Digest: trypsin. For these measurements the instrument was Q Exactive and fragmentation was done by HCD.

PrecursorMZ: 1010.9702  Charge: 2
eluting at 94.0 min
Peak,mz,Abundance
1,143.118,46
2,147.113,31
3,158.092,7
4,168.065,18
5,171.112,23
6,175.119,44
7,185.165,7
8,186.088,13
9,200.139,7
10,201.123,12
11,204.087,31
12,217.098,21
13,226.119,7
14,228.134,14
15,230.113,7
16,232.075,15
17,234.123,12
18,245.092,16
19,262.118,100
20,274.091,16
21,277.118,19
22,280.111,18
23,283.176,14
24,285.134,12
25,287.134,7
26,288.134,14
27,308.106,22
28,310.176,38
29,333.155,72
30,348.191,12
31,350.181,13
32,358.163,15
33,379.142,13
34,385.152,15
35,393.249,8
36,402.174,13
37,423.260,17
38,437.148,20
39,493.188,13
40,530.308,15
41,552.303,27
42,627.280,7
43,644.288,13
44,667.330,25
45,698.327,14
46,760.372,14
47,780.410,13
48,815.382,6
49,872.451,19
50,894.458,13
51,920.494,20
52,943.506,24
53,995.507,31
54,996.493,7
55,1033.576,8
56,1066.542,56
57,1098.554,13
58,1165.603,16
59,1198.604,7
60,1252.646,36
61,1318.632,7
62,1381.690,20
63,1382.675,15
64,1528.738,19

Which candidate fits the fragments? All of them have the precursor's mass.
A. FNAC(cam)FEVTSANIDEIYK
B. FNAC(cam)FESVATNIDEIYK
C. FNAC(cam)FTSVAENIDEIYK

Candidate B. Number of matched b and y ions: 13 for A, 16 for B and 12 for C.

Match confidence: very high
What each peak is: b2 at 262.12, b3 at 333.16, y9 at 1066.54, internal VA-CO at 143.12, y2 at 310.18, y11 at 1252.65, y1 at 147.11, y8 at 995.51, y4 at 552.30, y5 at 667.33, internal VA at 171.11, internal C(cam)F at 308.11, y12 at 1381.69, internal C(cam)FE at 437.15, y13 at 1528.74, internal FE at 277.12, internal C(cam)F-CO at 280.11, y3 at 423.26, b2-NH3 at 245.09, y10 at 1165.60, internal AC(cam) at 232.08, internal IDE at 358.16, internal NI at 228.13, y6 at 780.41, b4 at 493.19, y7 at 894.46, internal NA at 186.09, internal AC(cam)F at 379.14, a2 at 234.12, internal ATN at 287.13, internal NI-CO at 200.14, internal NA-CO at 158.09